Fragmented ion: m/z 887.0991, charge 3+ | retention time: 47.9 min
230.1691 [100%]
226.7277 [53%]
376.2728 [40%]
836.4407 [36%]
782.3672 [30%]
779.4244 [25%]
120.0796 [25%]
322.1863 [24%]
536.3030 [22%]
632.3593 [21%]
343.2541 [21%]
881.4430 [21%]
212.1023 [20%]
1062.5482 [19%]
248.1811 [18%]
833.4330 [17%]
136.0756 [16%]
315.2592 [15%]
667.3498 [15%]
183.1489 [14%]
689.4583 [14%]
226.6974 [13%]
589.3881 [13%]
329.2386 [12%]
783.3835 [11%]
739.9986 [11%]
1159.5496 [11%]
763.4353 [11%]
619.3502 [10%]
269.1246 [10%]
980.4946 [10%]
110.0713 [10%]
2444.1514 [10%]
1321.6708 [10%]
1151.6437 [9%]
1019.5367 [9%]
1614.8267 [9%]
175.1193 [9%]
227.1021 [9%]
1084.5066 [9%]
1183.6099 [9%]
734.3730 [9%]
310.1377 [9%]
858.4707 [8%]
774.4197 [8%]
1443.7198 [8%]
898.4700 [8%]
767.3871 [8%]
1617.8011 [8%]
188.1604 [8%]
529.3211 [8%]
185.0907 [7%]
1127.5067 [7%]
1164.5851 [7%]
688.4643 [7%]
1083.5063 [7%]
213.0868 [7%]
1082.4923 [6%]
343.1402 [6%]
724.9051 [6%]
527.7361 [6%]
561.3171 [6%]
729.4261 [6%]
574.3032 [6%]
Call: [TMT6plex]-IW[Dioxidation]AFGPETTGPNM[Oxidation]VVDMC[Carbamidomethyl]K[TMT6plex]
Match confidence: 90%
Calculated monoisotopic mass: 2658.2898 Da; Matched intensity: 47%; Cleavages seen: 14 of 18; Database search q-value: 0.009; Protein: Elongation factor 2 (LOS1, Q9ASR1); Species: Arabidopsis thaliana; Observed mass: 2658.275 Da
Peak labels: y(1) 376.27, y(2) 536.30, y(3) 667.35, y(4) 782.37, y(5) 881.44, y(6) 980.49, y(7) 1127.51, b(1) 343.25, b(2) 561.32, b(3) 632.36, b(4) 779.42, b(5) 836.44, b(7) 1062.55, b(10) 1321.67, a(1) 315.26, internal-GPN 269.12, imm(F) 120.08, intact tag 230.17, y(4)+i 783.38

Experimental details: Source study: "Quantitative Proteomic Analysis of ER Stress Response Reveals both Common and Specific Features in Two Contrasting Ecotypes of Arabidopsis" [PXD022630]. Sample species: Arabidopsis thaliana. Conditions of this sample: material: whole seedlings. The protein sample was treated with trypsin for digestion. Fragmentation was carried out by HCD, with Q Exactive as the instrument.